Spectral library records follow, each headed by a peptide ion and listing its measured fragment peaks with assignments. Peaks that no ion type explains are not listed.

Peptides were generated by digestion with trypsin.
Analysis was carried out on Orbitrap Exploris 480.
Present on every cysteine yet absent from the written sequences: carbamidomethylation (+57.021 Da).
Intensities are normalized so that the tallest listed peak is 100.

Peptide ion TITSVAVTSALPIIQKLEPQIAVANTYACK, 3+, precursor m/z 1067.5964
101.071 14 Imm-Q
129.102 32 y1-H2O
136.076 33 Imm-Y
187.144 67 a2
215.139 56 b2
272.161 12 internal AVT
307.143 23 y2
316.186 15 b3
324.227 13 internal LPI
359.193 18 internal TSVA
378.180 13 y3
385.207 27 b4-H2O
452.288 14 internal PIIQ
484.276 24 b5-H2O
555.316 27 b6-H2O
642.290 16 y5
654.385 13 b7-H2O
693.469 12 internal PIIQKL
756.333 15 y6
827.371 39 y7
926.441 22 y8
997.481 34 y9
1079.097 48 y19++
1110.562 17 y10
1171.139 10 y21++
1214.651 12 y22++
1265.201 25 y23++
1335.669 100 y12
1350.242 20 y25++
1464.717 25 y13
1577.797 28 y14
1705.902 14 y15
Conf.: firm